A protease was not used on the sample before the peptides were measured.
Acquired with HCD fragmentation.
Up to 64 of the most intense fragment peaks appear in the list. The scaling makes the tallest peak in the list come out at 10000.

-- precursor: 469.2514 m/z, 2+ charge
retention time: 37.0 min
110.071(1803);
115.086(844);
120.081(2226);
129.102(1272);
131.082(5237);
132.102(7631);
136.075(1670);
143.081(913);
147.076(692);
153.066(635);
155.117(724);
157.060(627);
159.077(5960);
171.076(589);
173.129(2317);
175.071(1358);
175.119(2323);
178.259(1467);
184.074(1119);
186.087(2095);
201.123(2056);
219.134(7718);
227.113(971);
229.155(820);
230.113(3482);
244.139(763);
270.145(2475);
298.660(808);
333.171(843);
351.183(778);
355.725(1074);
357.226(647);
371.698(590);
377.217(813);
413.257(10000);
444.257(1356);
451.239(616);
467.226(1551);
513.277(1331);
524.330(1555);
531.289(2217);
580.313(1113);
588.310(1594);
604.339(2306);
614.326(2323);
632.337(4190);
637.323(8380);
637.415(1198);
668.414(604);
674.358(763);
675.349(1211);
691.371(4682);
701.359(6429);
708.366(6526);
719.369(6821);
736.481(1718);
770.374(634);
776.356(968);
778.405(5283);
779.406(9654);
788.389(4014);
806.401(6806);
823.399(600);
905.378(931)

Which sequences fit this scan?
SRLSSTSSL - 99%

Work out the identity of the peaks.
132.102 y1 +L, 219.134 y2 +S, 244.139 b2 +SR, 357.226 b3 +L, 444.257 b4 +S, 531.289 b5 +S, 632.337 b6 +T, 719.369 b7 +S, 806.401 b8 +S, 201.123 y2-H2O, 227.113 b2-NH3, 513.277 b5-H2O, 614.326 b6-H2O, 701.359 b7-H2O, 351.183 b7-H2O++, 788.389 b8-H2O, 604.339 a6, 691.371 a7, 778.405 a8